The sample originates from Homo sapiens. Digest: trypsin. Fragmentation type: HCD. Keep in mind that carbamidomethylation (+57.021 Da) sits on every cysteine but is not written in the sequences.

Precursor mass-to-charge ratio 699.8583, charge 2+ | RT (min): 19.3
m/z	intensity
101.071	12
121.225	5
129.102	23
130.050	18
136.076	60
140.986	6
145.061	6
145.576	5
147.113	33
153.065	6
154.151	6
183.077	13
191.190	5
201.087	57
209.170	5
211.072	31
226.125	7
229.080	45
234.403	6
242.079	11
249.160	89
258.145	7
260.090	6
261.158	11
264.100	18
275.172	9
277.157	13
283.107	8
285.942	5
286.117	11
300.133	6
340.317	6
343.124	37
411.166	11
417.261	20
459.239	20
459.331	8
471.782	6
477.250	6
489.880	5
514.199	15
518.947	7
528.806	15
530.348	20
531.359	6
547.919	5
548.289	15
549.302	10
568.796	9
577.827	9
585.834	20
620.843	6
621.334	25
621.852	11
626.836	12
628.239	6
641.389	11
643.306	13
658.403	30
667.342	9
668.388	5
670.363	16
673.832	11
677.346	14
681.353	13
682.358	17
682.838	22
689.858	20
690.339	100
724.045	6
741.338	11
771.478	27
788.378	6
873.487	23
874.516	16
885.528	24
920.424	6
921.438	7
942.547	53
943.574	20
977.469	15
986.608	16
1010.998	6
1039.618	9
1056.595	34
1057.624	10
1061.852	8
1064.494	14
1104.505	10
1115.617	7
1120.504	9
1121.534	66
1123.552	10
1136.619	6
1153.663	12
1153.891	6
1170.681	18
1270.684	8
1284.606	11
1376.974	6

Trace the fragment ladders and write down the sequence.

Taking the precursor at m/z 699.8583 with its charge of 2+, we get a neutral mass of 1397.702 Da.

y series, C-terminal residue first, counted from water plus a proton (19.018):
y1 147.113: +128.095 = K
y2 261.158: +114.045 = N
y3 417.261: +156.103 = R
y4 530.348: +113.087 = L/I
y5 658.403: +128.055 = Q
y6 771.478: +113.075 = L/I
y7 885.528: +114.050 = N
y8 942.547: +57.019 = G
y9 1056.595: +114.048 = N
From the last y ion to the intact peptide (MH+): 342.11 = an open gap

The b-ion series, read from the N-terminus, with a start of 1.007 (one proton):
b2 229.080: +228.073 = possibly N + N
b3 343.124: +114.044 = N
b5 514.199: +171.075 = maybe G + N; order not shown
b6 628.239: +114.040 = N

Result: [gap 228.073]NNGNLQLRNK, incomplete where a mass is shown. Mass does not tell L from I, so L stands for either.

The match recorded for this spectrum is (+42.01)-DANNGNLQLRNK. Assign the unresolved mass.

228.073 Da is (+42.01)-DA, whose residues add up to 228.075.
Whole peptide: calculated 1397.701 Da, measured 1397.702.

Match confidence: 0.99
Marked peaks: 101.071 -> Imm-Q; 129.102 -> y_1-H2O; 130.050 -> a_1; 147.113 -> y_1; 201.087 -> a_2; 211.072 -> b_2-H2O; 229.080 -> b_2; 261.158 -> y_2; 286.117 -> NNG internal; 300.133 -> ANN internal; 343.124 -> b_3; 417.261 -> y_3; 471.782 -> y_8^2; 514.199 -> b_5; 528.806 -> y_9^2; 530.348 -> y_4; 621.334 -> y_11^2; 628.239 -> b_6; 658.403 -> y_5; 771.478 -> y_6; 885.528 -> y_7; 942.547 -> y_8; 1056.595 -> y_9; 1121.534 -> b_10-NH3